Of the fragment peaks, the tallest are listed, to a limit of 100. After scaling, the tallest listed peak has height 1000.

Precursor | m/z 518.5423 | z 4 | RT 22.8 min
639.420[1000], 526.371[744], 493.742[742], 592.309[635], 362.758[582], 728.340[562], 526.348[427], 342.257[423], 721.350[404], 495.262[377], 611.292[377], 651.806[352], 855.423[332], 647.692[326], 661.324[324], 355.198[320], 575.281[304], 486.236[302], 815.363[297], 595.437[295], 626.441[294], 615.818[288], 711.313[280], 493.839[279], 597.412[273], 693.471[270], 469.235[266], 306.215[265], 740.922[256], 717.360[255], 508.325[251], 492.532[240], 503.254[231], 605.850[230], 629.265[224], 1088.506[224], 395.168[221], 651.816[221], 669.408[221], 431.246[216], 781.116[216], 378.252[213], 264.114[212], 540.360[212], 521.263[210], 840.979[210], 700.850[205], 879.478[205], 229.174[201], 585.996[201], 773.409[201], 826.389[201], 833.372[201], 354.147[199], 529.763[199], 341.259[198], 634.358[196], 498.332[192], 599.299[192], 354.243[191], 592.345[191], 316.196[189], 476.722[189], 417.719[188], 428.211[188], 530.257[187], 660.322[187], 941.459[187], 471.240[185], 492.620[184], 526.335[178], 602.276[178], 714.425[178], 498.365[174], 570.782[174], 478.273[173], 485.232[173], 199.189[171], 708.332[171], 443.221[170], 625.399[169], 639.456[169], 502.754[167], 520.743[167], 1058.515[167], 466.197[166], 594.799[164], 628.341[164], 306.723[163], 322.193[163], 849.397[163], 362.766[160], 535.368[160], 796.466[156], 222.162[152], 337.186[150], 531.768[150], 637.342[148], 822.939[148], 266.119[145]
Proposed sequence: [Acetyl]-AGKKVLIVYAHQEPKSFN (prob. 99%)
PTMs: acetylation on the N-terminus
Molecular formula: C96H151N25O26
Calculated mass: 2070.1262 Da
Error: +6.7 ppm
Matched intensity: 24%
Backbone bonds with an ion: 9 of 17
Organism: Mus musculus
Neutral mass: 2070.140 Da
Order taken from the database: A1-G2, V8-A10, H11-Q12, K15-N18
Explained peaks:
337.186 → EPK-H2O internal
355.198 → EPK internal
395.168 → HQE internal
493.742 → y(8)++
495.262 → y(4)
508.325 → b(5)-H2O
520.743 → y(9)-NH3++
526.335 → b(5)
575.281 → y(5)-NH3
592.309 → y(5)
602.276 → y(10)-NH3++
634.358 → y(16)+++
639.420 → b(6)
651.806 → y(11)-NH3++
660.322 → y(11)++
721.350 → y(6)
773.409 → y(13)++
822.939 → y(14)++

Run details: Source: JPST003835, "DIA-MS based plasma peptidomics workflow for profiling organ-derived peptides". The biological material was derived from Mus musculus. The sample: material: liver; extract: endogenous peptide extract. Prep note: protease digestion skipped. Run on timsTOF HT.